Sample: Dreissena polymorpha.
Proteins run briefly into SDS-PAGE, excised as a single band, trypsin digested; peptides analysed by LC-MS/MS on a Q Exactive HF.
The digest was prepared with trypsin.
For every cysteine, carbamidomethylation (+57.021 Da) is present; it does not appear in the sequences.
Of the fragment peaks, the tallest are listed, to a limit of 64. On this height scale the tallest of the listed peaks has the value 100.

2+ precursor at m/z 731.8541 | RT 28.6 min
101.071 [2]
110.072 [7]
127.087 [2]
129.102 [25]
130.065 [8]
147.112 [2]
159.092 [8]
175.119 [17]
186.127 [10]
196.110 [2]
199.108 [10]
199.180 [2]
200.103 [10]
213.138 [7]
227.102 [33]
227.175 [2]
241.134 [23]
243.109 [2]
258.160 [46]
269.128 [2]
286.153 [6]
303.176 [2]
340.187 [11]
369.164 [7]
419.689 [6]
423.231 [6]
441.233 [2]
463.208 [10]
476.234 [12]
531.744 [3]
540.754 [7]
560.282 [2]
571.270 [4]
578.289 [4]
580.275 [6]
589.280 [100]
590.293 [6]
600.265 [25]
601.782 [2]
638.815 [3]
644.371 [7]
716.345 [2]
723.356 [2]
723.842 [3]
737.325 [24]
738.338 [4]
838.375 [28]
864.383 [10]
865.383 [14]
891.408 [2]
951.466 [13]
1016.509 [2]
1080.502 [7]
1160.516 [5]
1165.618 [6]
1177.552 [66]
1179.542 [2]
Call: WVPEITHHCQR - almost certain
Monoisotopic mass: 1461.6936 Da
Precursor error: +0.1 ppm
Intensity explained: 73%
Bond coverage: 10 of 10
Protein match: Small monomeric GTPase (DPMN_128980, A0A9D4H4Y2)
Residues: 191-201
Protein's organism: Dreissena polymorpha
Precursor neutral mass: 1461.694 Da
Order not fixed by the main ion series: none
Marked peaks: Imm-Q 101.071 | Imm-H 110.072 | Imm-W 159.092 | y1 175.119 | int PE-CO 199.108 | int PE 227.102 | a2 258.160 | b2 286.153 | y2 303.176 | int PEI 340.187 | y5++ 369.164 | y6++ 419.689 | int PEIT 441.233 | y3 463.208 | y7++ 476.234 | y8-H2O++ 531.744 | y8++ 540.754 | int PEITH 578.289 | y9-H2O++ 580.275 | y9++ 589.280 | y4 600.265 | y10++ 638.815 | y5 737.325 | y6 838.375 | y7 951.466 | y8 1080.502 | b9 1160.516 | y9 1177.552